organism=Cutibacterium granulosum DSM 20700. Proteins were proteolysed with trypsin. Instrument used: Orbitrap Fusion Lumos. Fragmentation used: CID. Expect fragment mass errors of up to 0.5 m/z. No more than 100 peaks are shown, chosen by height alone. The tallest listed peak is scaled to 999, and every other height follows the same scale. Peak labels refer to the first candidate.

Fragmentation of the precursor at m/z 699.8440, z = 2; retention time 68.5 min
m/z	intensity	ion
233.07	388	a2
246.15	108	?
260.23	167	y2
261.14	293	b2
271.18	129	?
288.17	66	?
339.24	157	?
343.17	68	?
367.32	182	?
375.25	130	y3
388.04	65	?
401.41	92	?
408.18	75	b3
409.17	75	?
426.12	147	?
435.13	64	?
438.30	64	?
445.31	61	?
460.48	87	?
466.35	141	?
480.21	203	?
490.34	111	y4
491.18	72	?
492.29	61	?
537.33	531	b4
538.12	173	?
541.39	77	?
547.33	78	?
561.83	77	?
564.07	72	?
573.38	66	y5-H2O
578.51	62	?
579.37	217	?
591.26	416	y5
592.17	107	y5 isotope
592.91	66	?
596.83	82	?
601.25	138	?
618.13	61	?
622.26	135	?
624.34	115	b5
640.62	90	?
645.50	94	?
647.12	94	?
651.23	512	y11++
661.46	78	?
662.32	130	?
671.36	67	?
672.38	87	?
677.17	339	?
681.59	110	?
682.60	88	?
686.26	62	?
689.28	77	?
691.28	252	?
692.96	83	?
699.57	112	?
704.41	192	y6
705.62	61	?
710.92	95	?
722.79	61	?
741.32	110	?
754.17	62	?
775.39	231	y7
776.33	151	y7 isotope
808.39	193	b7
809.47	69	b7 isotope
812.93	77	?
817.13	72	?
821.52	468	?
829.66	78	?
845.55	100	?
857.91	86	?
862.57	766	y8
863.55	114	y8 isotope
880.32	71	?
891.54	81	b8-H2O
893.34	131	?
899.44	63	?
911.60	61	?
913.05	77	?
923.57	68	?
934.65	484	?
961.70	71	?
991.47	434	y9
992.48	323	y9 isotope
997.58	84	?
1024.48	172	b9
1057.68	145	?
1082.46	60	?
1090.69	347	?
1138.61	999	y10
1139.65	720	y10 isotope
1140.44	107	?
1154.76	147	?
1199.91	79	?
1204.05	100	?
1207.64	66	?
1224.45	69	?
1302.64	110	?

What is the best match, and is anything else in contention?
PYFESAITDDLK, almost certain

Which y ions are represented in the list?
y2, y3, y4, y5, y6, y7, y8, y9, y10 and y11.